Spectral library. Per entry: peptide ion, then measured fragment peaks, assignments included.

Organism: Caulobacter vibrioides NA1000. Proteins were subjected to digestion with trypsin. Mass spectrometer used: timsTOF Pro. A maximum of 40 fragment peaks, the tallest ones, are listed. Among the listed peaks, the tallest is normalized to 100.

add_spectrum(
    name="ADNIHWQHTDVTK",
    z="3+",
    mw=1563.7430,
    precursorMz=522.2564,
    Mz=[248.162,301.113,305.135,324.145,354.143,369.176,462.255,498.575,516.257,516.580,551.257,552.756,563.304,567.275,574.752,609.770,632.824,638.310,648.265,659.303,700.364,794.351,805.335,828.440,905.413,937.501,957.437,974.465,1014.501,1104.526,1151.559,1200.487,1218.536,1264.643,1329.610,1378.689,1382.618,1493.717,1504.694,1564.750],
    intensity=[14,13,11,18,15,11,24,11,12,14,25,10,30,19,22,28,11,21,12,15,37,13,14,12,23,14,18,20,48,19,100,12,48,22,21,41,10,29,14,77],
    label=["y2","b3","","HW internal","HTD internal","b6^2","y4","y12^3","prec-H2O^3","prec-NH3^3","b5","","y5","y9-H2O^2","","b10^2","y10^2","","","b11^2","y6","","","","","","","","y8","","y9","","b10","y10","","y11","","y12","","prec"]
)
Reliability: 99%

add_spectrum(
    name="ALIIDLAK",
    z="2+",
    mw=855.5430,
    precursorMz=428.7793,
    Mz=[218.151,326.207,331.237,332.229,342.202,370.197,383.238,397.195,401.230,415.240,430.660,438.196,446.271,447.269,455.289,481.307,483.206,497.283,498.332,503.262,527.327,541.336,559.345,615.426,654.418,672.319,672.431,675.440,785.514],
    intensity=[6,4,18,14,44,5,6,2,6,2,5,6,12,7,6,5,9,7,9,7,4,6,100,6,7,4,54,4,12],
    label=["y2","","y3","","IID internal","","","","","","","","","","LIID internal","","","","","","","y5-H2O","y5","","y6-H2O","","y6","","y7"]
)
Reliability: 99%